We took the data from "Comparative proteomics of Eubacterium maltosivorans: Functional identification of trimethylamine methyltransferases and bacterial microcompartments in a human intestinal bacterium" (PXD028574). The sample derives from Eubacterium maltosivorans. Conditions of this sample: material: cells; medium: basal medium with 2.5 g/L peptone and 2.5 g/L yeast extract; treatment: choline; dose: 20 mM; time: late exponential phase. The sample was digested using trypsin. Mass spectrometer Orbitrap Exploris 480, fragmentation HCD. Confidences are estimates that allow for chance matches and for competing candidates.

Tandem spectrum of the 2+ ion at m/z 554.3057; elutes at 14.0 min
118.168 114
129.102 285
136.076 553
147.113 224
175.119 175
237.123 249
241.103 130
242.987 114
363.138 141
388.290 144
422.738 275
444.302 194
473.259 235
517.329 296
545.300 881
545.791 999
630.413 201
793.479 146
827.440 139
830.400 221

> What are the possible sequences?
QGEYIEKIK (0.99)

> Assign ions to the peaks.
545.791 prec-NH3^2; 545.300 prec-H2O^2; 136.076 immonium Y; 517.329 y4; 129.102 y1-H2O; 147.113 y1; 830.400 b7-H2O; 630.413 y5; 793.479 y6; 388.290 y3

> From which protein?
FprA family A-type flavoprotein (CPZ25_007960, A0A4P9C991), residues 57 to 65.

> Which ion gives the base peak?
The ion prec-NH3^2 gives the peak at m/z 545.791; it corresponds to the whole peptide after loss of ammonia.

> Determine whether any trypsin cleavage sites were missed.
Missed cleavage count: 1; located after K7.

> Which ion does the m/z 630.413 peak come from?
mz=630.413; ion=y5; description=the last 5 residues (IEKIK), charge 1+